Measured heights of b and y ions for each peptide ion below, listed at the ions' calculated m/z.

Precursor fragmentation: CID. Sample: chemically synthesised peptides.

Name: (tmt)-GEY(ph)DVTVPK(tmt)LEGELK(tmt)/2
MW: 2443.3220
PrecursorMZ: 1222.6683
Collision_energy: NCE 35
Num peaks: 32
376.276 5 y1
416.234 2 b2
489.360 4 y2
618.402 2 y3
659.264 2 b3
675.424 12 y4
686.434 3 y8^2+
774.291 28 b4
786.492 3 y10^2+
804.466 4 y5
836.026 3 y11^2+
873.359 14 b5
885.460 1 b11^2+
893.540 1 y12^2+
913.971 1 b12^2+
917.551 7 y6
974.407 6 b6
978.492 3 b13^2+
1015.055 1 y13^2+
1035.034 1 b14^2+
1073.475 19 b7
1170.528 1 b8
1274.808 2 y7
1371.861 100 y8
1470.930 10 y9
1527.786 4 b9
1571.977 9 y10
1640.870 3 b10
1671.046 15 y11
1769.913 7 b11
1786.073 1 y12
1955.977 2 b13

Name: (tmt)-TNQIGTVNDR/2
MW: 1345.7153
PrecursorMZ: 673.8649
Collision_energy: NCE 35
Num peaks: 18
290.146 2 y2
331.218 11 b1
387.709 10 y7^2+
404.189 5 y3
445.261 9 b2
503.257 5 y4
573.319 39 b3
604.305 5 y5
661.326 32 y6
686.403 29 b4
743.425 14 b5
774.410 18 y7
844.473 21 b6
902.469 9 y8
943.541 23 b7
1016.512 25 y9
1057.584 10 b8
1172.611 100 b9

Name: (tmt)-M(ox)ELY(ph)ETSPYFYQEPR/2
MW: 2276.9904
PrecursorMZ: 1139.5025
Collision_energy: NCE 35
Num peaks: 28
377.206 3 b1
401.214 2 y3
506.248 4 b2
529.273 4 y4
619.332 5 b3
692.336 13 y5
708.825 2 y11^2+
830.340 2 y12^2+
839.405 11 y6
862.362 4 b4
886.882 1 y13^2+
951.403 2 y14^2+
991.405 8 b5
1002.468 3 y7
1092.452 6 b6
1099.521 100 y8
1179.484 4 b7
1186.553 13 y9
1276.537 1 b8
1287.600 15 y10
1416.643 7 y11
1439.600 4 b9
1586.669 7 b10
1659.673 5 y12
1749.732 3 b11
1772.757 6 y13
1877.791 3 b12
1901.799 2 y14

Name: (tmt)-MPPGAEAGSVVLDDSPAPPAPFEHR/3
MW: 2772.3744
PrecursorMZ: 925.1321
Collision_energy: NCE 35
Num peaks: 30
343.174 8 y5^2+
511.264 4 y9^2+
555.316 73 b3
588.289 4 y4
612.338 4 b4
774.876 2 y14^2+
812.417 2 b6
873.944 4 y16^2+
945.971 2 y18^2+
950.484 4 y8
981.489 8 y19^2+
1021.521 23 y9
1027.508 19 b9
1046.011 6 y20^2+
1110.040 6 y22^2+
1118.574 100 y10
1126.576 42 b10
1205.606 27 y11
1207.093 73 y24^2+
1225.645 44 b11
1300.139 19 b24^2+
1320.633 21 y12
1338.729 19 b12
1435.660 33 y13
1453.756 38 b13
1548.744 21 y14
1568.783 65 b14
1647.812 10 y15
1655.815 29 b15
1823.905 60 b17

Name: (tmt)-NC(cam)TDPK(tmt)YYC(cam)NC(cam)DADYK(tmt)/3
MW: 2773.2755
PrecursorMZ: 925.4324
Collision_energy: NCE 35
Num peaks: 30
344.213 1 b1
376.276 2 y1
504.244 1 b2
539.339 21 y2
587.818 2 b6^2+
605.291 2 b3
654.366 1 y3
669.350 3 b7^2+
719.302 3 y9^2+
720.318 65 b4
725.403 12 y4
750.881 3 b8^2+
817.371 2 b5
830.897 1 b9^2+
840.430 3 y5
887.918 2 b10^2+
967.934 1 b11^2+
979.463 1 y11^2+
1000.461 2 y6
1025.447 19 b12^2+
1027.990 100 y12^2+
1060.966 2 b13^2+
1114.504 2 y7
1118.479 25 b14^2+
1136.027 1 y14^2+
1200.011 2 b15^2+
1216.042 1 y15^2+
1274.534 3 y8
1437.598 2 y9
1600.661 1 y10

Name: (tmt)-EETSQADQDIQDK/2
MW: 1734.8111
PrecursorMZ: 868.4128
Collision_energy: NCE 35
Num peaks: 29
262.140 5 y2
359.213 5 b1
373.688 2 y6^2+
390.198 6 y3
431.201 1 y7^2+
466.720 1 y8^2+
488.255 5 b2
503.282 18 y4
530.749 2 y9^2+
574.265 11 y10^2+
589.303 4 b3
618.309 8 y5
676.335 12 b4
689.310 7 y12^2+
746.368 21 y6
804.394 100 b5
861.395 2 y7
875.431 7 b6
932.432 4 y8
990.458 42 b7
1060.491 2 y9
1118.516 8 b8
1147.523 6 y10
1233.543 34 b9
1248.570 4 y11
1346.627 16 b10
1377.613 2 y12
1474.686 6 b11
1589.713 9 b12

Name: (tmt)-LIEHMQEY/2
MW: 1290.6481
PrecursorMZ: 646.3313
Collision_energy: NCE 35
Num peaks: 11
343.254 1 b1
361.724 5 b4^2+
427.244 12 b5^2+
439.182 4 y3
491.273 64 b6^2+
555.794 100 b7^2+
570.223 1 y4
585.381 3 b3
722.440 6 b4
853.480 29 b5
981.539 3 b6

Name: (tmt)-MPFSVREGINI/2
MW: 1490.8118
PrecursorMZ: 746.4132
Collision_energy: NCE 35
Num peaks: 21
246.145 1 y2
361.211 37 b1
458.263 1 b2
474.270 5 b6^2+
538.792 7 b7^2+
545.293 3 y5
566.311 4 y10^2+
567.302 2 b8^2+
605.332 4 b3
623.844 6 b9^2+
680.866 59 b10^2+
692.364 6 b4
701.394 4 y6
791.432 6 b5
800.462 2 y7
887.495 4 y8
947.533 2 b6
1034.563 3 y9
1131.616 100 y10
1133.598 16 b8
1246.682 2 b9

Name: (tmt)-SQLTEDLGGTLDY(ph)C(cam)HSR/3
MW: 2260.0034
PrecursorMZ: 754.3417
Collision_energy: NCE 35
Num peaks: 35
262.151 5 y2
280.124 2 y4^2+
317.202 3 b1
399.210 12 y3
401.639 23 y5^2+
445.261 12 b2
459.152 11 y6^2+
515.694 19 y7^2+
558.345 31 b3
559.241 20 y4
566.218 24 y8^2+
594.729 52 y9^2+
623.240 55 y10^2+
659.393 25 b4
679.782 42 y11^2+
737.295 37 y12^2+
788.435 16 b5
801.816 2 y13^2+
802.270 33 y5
852.340 3 y14^2+
903.462 100 b6
917.297 93 y6
972.911 2 y16^2+
1000.437 16 b15^2+
1016.546 45 b7
1030.381 44 y7
1043.953 8 b16^2+
1073.568 32 b8
1130.589 15 b9
1131.429 18 y8
1188.450 11 y9
1231.637 14 b10
1245.472 24 y10
1344.721 1 b11
1459.748 6 b12

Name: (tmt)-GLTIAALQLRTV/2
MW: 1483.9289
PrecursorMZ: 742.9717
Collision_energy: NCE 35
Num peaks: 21
287.192 16 b1
375.235 4 y3
400.276 22 b2
488.319 7 y4
501.323 37 b3
599.880 2 y11^2+
614.407 41 b4
616.378 13 y5
633.908 100 b10^2+
684.432 37 b11^2+
685.445 62 b5
729.462 14 y6
756.482 72 b6
800.499 30 y7
869.566 39 b7
871.536 54 y8
984.620 32 y9
997.624 33 b8
1085.668 44 y10
1110.708 11 b9
1198.752 11 y11

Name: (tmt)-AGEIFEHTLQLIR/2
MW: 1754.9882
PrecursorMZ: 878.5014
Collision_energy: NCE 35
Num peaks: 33
288.203 3 y2
301.207 15 b1
358.229 14 b2
372.242 1 y6^2+
401.287 9 y3
487.271 100 b3
505.293 4 y8^2+
507.266 20 b7^2+
529.346 14 y4
557.790 29 b8^2+
578.827 4 y9^2+
600.355 64 b4
614.332 17 b9^2+
642.430 20 y5
678.361 81 b10^2+
699.891 4 y11^2+
728.401 19 y12^2+
734.904 52 b11^2+
743.477 30 y6
747.424 66 b5
791.446 17 b12^2+
880.536 8 y7
1009.579 46 y8
1013.525 30 b7
1114.573 13 b8
1156.647 82 y9
1227.657 11 b9
1269.731 53 y10
1355.716 14 b10
1398.774 7 y11
1455.795 29 y12
1468.800 14 b11
1581.884 25 b12

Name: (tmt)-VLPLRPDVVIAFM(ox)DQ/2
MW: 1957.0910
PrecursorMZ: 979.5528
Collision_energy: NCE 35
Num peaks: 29
329.239 5 b1
442.323 6 b2
510.824 5 b7^2+
539.375 3 b3
556.207 3 y4
560.358 2 b8^2+
609.892 3 b9^2+
627.244 2 y5
652.460 5 b4
653.827 2 y11^2+
666.434 6 b10^2+
701.953 12 b11^2+
740.328 5 y6
775.487 44 b12^2+
808.561 3 b5
815.437 5 y14^2+
839.397 2 y7
849.005 9 b13^2+
906.518 100 b14^2+
938.465 9 y8
1020.640 6 b7
1119.709 3 b8
1218.777 9 b9
1306.646 2 y11
1331.861 9 b10
1402.898 12 b11
1516.783 6 y13
1549.967 5 b12
1629.867 5 y14

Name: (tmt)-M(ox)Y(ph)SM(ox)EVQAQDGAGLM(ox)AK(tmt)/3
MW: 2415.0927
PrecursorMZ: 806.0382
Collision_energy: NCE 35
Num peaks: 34
297.678 2 y3^2+
376.276 38 y1
377.206 9 b1
382.731 3 y5^2+
418.249 4 y6^2+
446.760 6 y7^2+
447.313 58 y2
504.273 6 y8^2+
568.303 9 y9^2+
594.348 82 y3
603.821 18 y10^2+
620.235 7 b2
667.850 22 y11^2+
707.267 28 b3
717.385 14 y12^2+
764.454 100 y5
781.906 14 y13^2+
835.491 10 y6
854.303 15 b4
892.512 26 y7
898.940 2 y15^2+
983.345 20 b5
1007.539 25 y8
1082.414 61 b6
1135.598 9 y9
1206.635 6 y10
1210.472 36 b7
1281.509 20 b8
1334.694 2 y11
1409.568 9 b9
1524.595 4 b10
1581.616 1 b11
1652.653 6 b12
1709.840 2 y14

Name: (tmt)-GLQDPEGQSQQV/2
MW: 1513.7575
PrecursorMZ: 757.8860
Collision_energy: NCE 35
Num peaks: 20
246.145 14 y2
287.192 2 b1
374.203 7 y3
400.276 7 b2
461.235 26 y4
528.334 40 b3
589.294 14 y5
643.361 81 b4
646.315 31 y6
740.414 57 b5
775.358 2 y7
869.457 55 b6
872.411 52 y8
926.478 10 b7
987.438 24 y9
1054.537 100 b8
1115.496 5 y10
1141.569 24 b9
1228.580 2 y11
1269.627 62 b10